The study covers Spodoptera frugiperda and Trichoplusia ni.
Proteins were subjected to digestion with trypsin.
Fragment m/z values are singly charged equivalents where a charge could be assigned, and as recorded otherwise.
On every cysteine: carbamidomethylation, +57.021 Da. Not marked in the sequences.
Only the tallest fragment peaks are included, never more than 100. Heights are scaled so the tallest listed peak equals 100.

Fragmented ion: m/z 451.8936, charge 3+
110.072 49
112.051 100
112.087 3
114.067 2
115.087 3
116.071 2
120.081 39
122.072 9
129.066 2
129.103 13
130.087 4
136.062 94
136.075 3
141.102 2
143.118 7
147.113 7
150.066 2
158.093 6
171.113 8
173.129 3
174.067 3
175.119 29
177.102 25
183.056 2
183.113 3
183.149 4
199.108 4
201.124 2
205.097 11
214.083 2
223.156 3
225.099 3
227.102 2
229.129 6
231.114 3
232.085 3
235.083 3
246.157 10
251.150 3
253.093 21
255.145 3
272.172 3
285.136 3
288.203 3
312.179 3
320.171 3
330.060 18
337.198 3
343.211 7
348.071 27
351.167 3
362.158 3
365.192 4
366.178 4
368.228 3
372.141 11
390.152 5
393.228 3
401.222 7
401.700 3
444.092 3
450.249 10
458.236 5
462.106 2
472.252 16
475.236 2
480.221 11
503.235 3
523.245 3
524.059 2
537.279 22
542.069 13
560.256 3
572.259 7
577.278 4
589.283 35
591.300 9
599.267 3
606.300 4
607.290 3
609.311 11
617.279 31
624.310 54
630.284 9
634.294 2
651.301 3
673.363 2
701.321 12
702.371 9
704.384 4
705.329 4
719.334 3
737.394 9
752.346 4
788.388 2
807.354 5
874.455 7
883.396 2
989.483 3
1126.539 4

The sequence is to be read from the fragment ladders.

The precursor m/z of 451.8936 at charge 3+ translates to a neutral mass of 1352.659 Da.

y-ion series, C-terminus onward, starting at 19.018 (water plus a proton):
y1 175.119: +156.101 = R
y2 246.157: +71.038 = A
y3 393.228: +147.071 = F
y4 450.249: +57.021 = G
y5 537.279: +87.030 = S
y6 624.310: +87.031 = S
y7 737.394: +113.084 = L/I
y8 874.455: +137.061 = H
y9 989.483: +115.028 = D
y10 1126.539: +137.056 = H
Step from the last y ion to MH+: 227.13 = maybe A + R, or L/I + N, or Q + V; order not shown

From the N-terminus, the b series, with one proton (1.007) as its origin:
b(n) 365.192: +364.185 = a gap, not read here
b(n) 480.221: +115.029 = D
b(n) 617.279: +137.058 = H

The steps fix <227.13>HDHLSSGFAR, where a mass stands for residues that they leave open. L is written for L/I.

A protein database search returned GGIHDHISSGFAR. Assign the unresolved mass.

Gap 227.13 -> GGI (227.127)
The peptide's calculated mass is 1352.659 Da.

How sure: 99%
Fragment matches:
175.12	y1+
246.16	y2+
393.23	y3+
450.25	y4+
537.28	y5+
624.31	y6+
737.39	y7+
874.46	y8+
989.48	y9+
1126.54	y10+
365.19	b4+
480.22	b5+
617.28	b6+
158.09	y1-NH3+
229.13	y2-NH3+
606.30	y6-H2O+
607.29	y6-NH3+
599.27	b6-H2O+
337.20	a4+
589.28	a6+
366.18	internal IHD
390.15	internal HDH
503.24	internal IHDH
110.07	imm(H)
112.09	imm(R-NH3)
120.08	imm(F)